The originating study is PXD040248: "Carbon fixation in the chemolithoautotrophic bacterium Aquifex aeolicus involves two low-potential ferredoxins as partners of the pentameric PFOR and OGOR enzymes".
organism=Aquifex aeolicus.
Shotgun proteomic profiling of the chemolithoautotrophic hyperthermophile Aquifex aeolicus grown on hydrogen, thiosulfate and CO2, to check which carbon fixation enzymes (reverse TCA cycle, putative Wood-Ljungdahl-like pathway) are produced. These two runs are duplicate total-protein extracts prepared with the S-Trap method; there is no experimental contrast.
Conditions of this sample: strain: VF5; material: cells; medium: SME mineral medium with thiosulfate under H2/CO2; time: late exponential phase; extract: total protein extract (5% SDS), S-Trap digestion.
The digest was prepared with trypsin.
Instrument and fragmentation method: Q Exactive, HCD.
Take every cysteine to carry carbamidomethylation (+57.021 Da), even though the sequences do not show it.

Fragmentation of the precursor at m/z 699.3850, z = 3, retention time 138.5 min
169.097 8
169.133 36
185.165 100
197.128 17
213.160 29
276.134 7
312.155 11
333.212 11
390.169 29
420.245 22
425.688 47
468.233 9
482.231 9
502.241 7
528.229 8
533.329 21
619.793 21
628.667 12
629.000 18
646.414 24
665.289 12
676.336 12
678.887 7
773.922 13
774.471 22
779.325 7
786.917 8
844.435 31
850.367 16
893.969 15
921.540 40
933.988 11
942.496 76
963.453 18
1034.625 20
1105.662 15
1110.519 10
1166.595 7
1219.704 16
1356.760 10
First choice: VIPVDSEHNALFQLLSSVK
How sure: almost certain
Theoretical neutral mass: 2095.1314 Da
Explained intensity: 74%
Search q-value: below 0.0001
Source protein: 1-deoxy-D-xylulose 5-phosphate reductoisomerase (dxr, O66722)
Location: 135-153
Taxon: Aquifex aeolicus
Order not shown by the fragments: V1-I2, S6-E7, S17-K19
Explained peaks:
169.097 8 unassigned
169.133 36 int PV-CO
185.165 100 a2
197.128 17 int PV
213.160 29 b2
276.134 7 int FQ
312.155 11 int PVD
333.212 11 y3
390.169 29 unassigned
420.245 22 y4
425.688 47 unassigned
468.233 9 unassigned
482.231 9 unassigned
502.241 7 unassigned
528.229 8 int PVDSE
533.329 21 y5
619.793 21 unassigned
628.667 12 y17+++
629.000 18 y17+++ isotope
646.414 24 y6
665.289 12 int PVDSEH
676.336 12 unassigned
678.887 7 y12++
773.922 13 unassigned
774.471 22 y7
779.325 7 unassigned
786.917 8 y14++
844.435 31 y15++
850.367 16 unassigned
893.969 15 y16++
921.540 40 y8
933.988 11 y17-NH3++
942.496 76 y17++
963.453 18 unassigned
1034.625 20 y9
1105.662 15 y10
1110.519 10 unassigned
1166.595 7 unassigned
1219.704 16 y11
1356.760 10 y12